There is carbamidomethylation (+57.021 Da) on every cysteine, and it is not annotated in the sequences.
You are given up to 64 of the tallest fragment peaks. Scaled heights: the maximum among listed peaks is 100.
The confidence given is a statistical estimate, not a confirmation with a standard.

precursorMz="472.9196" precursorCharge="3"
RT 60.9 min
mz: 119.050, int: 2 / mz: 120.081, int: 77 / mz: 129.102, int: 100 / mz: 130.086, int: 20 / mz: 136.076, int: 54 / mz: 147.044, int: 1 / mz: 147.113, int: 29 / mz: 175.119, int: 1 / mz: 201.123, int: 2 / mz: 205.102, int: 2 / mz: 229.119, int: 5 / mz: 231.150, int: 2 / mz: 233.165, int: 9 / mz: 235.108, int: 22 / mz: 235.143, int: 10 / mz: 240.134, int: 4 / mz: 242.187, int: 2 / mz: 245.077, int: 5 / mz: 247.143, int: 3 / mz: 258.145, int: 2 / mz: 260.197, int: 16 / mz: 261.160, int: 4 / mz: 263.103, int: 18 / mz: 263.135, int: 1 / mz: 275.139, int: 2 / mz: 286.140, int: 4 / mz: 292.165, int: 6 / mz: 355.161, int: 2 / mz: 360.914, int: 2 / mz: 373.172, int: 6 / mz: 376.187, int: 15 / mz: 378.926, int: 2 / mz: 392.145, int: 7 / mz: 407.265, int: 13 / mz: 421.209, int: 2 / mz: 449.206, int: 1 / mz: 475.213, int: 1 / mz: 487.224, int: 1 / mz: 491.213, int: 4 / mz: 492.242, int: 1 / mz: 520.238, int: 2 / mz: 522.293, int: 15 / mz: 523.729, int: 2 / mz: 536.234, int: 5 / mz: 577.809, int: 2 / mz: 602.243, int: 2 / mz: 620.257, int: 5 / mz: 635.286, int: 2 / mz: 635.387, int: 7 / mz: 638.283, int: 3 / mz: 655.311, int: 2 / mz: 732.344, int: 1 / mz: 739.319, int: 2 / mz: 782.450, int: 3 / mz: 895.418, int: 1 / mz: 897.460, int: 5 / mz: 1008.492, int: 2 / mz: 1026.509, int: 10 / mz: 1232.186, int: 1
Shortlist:
1. VYKEDFLDFIK - 0.99
PTMs: none
Monoisotopic mass: 1415.7337 Da
Mass error: +2.3 ppm
Intensity explained: 91%
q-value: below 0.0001
Measured neutral mass: 1415.737 Da
Stretches of unproven order: V1-Y2
Peak annotations: 147.11 [y1] | 260.20 [y2] | 407.27 [y3] | 522.29 [y4] | 635.39 [y5] | 782.45 [y6] | 897.46 [y7] | 1026.51 [y8] | 577.81 [y9++] | 263.14 [b2] | 129.10 [y1-H2O] | 130.09 [y1-NH3] | 242.19 [y2-H2O] | 1008.49 [y8-H2O] | 235.14 [a2] | 201.12 [internal LD-CO] | 229.12 [internal LD] | 233.17 [internal FL-CO] | 235.11 [internal DF-CO] | 240.13 [internal KE-H2O] | 245.08 [internal ED] | 258.15 [internal KE] | 261.16 [internal FL] | 263.10 [internal DF] | 292.17 [internal YK] | 355.16 [internal KED-H2O] | 373.17 [internal KED] | 376.19 [internal DFL] | 392.15 [internal EDF] | 421.21 [internal YKE] | 491.21 [internal DFLD] | 520.24 [internal KEDF] | 536.23 [internal YKED] | 120.08 [imm(F)] | 136.08 [imm(Y)]

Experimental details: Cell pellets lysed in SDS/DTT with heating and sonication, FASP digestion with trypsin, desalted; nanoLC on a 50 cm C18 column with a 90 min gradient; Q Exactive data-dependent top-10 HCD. The sample: material: cell pellet. The peptides come from proteins digested with trypsin. What were the spectra measured on? Q Exactive.